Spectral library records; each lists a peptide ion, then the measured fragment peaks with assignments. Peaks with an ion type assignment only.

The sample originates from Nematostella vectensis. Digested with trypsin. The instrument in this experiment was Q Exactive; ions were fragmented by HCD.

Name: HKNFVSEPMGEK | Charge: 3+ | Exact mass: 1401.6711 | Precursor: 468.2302
110.072 / 552 [imm. H]
120.081 / 329 [imm. F]
129.102 / 255 [y(1)-H2O]
130.086 / 115 [y(1)-NH3]
147.113 / 149 [y(1)]
189.087 / 94 [SE-CO internal]
201.106 / 81 [PM-CO internal]
217.081 / 132 [SE internal]
229.102 / 52 [PM internal]
264.139 / 46 [b(4)²⁺]
281.139 / 436 [y(5)²⁺]
333.176 / 331 [y(3)]
415.165 / 152 [EPMG internal]
421.707 / 45 [b(7)²⁺]
464.218 / 149 [y(4)]
499.276 / 47 [a(4)]
527.272 / 106 [b(4)]
543.261 / 92 [y(5)-H2O]
561.270 / 999 [y(5)]
672.301 / 51 [y(6)-H2O]
690.310 / 49 [y(6)]
759.330 / 46 [y(7)-H2O]
777.345 / 703 [y(7)]
Conf.: 0.99